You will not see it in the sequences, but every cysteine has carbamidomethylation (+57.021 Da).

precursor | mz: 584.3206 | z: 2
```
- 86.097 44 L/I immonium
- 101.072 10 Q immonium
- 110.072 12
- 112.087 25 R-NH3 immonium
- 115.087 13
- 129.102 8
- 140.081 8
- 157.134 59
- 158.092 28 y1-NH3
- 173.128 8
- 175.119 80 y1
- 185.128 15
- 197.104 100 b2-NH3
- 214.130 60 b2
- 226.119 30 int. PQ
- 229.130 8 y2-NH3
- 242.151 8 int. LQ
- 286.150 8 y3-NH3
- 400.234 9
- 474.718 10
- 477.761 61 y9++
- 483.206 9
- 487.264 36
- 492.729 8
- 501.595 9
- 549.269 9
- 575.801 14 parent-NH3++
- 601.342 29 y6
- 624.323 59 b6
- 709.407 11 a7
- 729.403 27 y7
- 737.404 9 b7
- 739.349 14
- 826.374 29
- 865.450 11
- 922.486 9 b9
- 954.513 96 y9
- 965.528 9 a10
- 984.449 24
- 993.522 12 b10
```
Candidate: GRPQQGLQGAR, probability 99%
Modified residues: none | Precursor error: -0.2 ppm | Share of listed intensity explained: 72% | Cleavages seen: 7 of 10 | Protein match: Response regulator (MXAN_0460, Q1DF43) | Residues: 244-254 | Residues the ladder does not order: G1-R2, P3-Q4, Q8-G9

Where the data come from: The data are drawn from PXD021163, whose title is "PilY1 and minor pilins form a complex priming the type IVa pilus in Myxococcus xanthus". The origin of the sample is Myxococcus xanthus DK 1622. Recorded for this sample: strain: DK1622 derivative. Digestion of the proteins employed trypsin. The experiment used Q Exactive as its mass spectrometer.